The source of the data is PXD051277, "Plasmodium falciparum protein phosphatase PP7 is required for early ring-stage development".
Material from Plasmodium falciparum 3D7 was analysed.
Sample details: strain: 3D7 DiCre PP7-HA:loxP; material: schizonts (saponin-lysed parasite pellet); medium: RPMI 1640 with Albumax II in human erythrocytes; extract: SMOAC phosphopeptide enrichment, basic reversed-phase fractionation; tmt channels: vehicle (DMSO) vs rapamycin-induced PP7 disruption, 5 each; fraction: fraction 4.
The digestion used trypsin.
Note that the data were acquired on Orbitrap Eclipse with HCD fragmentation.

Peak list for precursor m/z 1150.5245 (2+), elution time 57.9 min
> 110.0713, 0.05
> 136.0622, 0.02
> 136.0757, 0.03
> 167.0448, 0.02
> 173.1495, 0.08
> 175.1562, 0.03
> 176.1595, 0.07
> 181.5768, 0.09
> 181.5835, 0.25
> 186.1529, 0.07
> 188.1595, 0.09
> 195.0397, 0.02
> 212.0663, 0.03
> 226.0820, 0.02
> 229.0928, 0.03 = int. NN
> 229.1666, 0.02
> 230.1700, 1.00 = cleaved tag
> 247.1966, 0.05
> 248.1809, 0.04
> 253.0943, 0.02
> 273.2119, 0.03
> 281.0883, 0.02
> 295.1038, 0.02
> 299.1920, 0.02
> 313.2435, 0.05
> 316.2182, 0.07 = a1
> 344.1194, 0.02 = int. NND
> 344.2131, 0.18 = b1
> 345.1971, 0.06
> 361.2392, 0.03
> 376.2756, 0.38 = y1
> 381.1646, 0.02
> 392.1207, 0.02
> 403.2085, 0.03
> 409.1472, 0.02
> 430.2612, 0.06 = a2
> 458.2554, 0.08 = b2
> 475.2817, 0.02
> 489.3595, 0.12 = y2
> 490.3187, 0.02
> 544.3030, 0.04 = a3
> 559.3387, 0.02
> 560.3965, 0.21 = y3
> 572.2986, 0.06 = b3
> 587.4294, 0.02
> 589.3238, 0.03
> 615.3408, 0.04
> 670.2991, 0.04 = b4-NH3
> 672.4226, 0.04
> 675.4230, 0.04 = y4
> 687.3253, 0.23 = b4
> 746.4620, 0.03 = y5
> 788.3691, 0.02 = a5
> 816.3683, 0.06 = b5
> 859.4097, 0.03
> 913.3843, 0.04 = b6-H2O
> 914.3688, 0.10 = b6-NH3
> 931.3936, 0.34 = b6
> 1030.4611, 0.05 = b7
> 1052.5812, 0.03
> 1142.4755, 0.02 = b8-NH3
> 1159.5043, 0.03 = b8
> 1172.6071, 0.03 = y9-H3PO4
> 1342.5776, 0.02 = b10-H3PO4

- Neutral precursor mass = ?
  Evaluating 2 × (m/z − 1.00728) gives 2299.034 Da.

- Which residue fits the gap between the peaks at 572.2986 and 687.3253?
  Gap of 115.0267 observed, consistent with residue mass 115.0269 for aspartate (D).

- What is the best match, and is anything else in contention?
  (+229.16)-NNNDEDVES(+79.97)NNADALK(+229.16)
Confidence: very strong, 99%

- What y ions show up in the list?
  y1, y2, y3, y4 and y5.

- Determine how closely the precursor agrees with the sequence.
  The computed m/z is 1150.5258; the error is therefore -1.2 ppm.

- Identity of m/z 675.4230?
  The ion y4 accounts for m/z 675.4230: the last 4 residues (DALK), charge 1+.